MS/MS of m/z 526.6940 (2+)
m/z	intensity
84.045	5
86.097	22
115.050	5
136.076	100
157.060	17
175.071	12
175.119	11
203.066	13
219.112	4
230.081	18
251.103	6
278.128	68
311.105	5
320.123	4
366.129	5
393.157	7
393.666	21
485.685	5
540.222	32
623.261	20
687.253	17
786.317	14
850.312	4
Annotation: 136.08 imm. Y, 175.07 a2, 175.12 y1, 203.07 b2, 278.13 y2, 311.11 internal YM(ox), 366.13 b3, 393.16 y3, 540.22 y4, 623.26 y5-CH4SO, 687.25 y5, 786.32 y6-CH4SO, 850.31 y6
Possible identities:
- SDYM(ox)FDCR | confident
Mass error: -0.4 ppm
Bond coverage: 6 of 7
Order not shown by the fragments: S1-D2

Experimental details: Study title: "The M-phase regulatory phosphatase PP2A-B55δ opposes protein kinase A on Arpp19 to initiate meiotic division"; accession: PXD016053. The sample material stems from Xenopus laevis. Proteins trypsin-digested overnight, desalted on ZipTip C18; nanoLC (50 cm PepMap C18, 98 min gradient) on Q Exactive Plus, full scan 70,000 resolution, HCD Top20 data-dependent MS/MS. For digestion, trypsin was used. Measured on Q Exactive Plus.